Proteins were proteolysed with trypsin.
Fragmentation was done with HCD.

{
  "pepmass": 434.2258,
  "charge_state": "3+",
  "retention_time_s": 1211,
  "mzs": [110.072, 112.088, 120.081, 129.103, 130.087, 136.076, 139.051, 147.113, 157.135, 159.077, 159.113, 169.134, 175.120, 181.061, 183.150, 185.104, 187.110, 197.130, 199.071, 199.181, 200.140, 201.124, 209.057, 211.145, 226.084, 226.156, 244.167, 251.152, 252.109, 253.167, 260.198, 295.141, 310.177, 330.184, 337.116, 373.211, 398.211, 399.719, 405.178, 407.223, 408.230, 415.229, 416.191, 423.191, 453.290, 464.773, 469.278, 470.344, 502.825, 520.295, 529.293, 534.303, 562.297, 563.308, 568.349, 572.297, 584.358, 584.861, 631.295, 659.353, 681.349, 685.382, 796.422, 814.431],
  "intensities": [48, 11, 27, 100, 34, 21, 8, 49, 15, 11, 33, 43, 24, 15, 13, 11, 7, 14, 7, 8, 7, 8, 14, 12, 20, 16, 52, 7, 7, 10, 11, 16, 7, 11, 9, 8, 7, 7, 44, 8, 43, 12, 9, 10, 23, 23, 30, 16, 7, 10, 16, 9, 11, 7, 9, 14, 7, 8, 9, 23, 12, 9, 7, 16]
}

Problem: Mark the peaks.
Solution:
* 147.11 = y1 +K
* 244.17 = y2 +P
* 415.23 = y4 +GN
* 562.30 = y5 +F
* 659.35 = y6 +P
* 330.18 = y6++
* 408.23 = y7++ +R
* 464.77 = y8++ +I
* 529.29 = y9++ +E
* 129.10 = y1-H2O
* 130.09 = y1-NH3
* 226.16 = y2-H2O
* 398.21 = y4-NH3
* 399.72 = y7-NH3++
* 520.30 = y9-H2O++
* 226.08 = b2-H2O
* 416.19 = PFGN internal
* 112.09 = R-NH3 immonium
* 120.08 = F immonium

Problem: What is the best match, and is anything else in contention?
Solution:
1. ENEIRPFGNPK	0.99

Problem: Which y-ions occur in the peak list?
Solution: y1, y2, y4, y5, y6, y7, y8 and y9.

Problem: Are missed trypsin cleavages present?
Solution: None present.

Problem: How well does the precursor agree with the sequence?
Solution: Error -1.2 ppm vs. calculated m/z 434.2263.